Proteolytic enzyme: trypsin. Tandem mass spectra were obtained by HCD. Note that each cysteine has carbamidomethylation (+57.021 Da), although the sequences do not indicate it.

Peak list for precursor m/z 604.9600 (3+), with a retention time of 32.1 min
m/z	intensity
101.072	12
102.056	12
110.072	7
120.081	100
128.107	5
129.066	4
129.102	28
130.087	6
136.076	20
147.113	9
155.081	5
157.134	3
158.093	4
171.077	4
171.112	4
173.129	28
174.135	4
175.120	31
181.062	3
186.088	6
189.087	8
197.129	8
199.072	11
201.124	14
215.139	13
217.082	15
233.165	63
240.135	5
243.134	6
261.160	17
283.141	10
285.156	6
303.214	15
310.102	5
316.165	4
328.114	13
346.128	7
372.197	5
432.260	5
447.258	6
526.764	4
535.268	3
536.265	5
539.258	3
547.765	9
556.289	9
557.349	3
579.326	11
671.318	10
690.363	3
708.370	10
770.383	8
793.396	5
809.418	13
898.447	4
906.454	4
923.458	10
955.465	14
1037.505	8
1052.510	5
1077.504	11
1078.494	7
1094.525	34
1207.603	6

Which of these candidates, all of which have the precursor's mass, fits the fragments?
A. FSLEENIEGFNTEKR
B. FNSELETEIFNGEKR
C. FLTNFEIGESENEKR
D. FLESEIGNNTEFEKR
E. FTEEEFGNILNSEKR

(D)
b and y ions matched to peaks: 4 for A, 3 for B, 4 for C, 12 for D and 3 for E.

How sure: probable, 90%
Fragment assignments:
120.081 imm F
233.165 a2
1094.525 y9
175.120 y1
261.160 b2
217.082 internal ES
303.214 y2
215.139 internal LE-CO
328.114 internal ESE-H2O
809.418 y6
102.056 imm E
579.326 y4
199.072 internal ES-H2O
1077.504 y9-NH3
708.370 y5
923.458 y7
547.765 y9^2+
1037.505 y8
189.087 internal ES-CO
346.128 internal ESE
243.134 internal LE
285.156 internal IGN
1207.603 y10
432.260 y3
372.197 b3-H2O
171.112 internal IG
158.093 y1-NH3
690.363 y5-H2O
539.258 y9-NH3^2+
Probable second peptide in the scan: GVPGQVDFYAR (2+, m/z 604.81): y4 556.289, y5 671.318, y6 770.383, y7 898.447, y8 955.465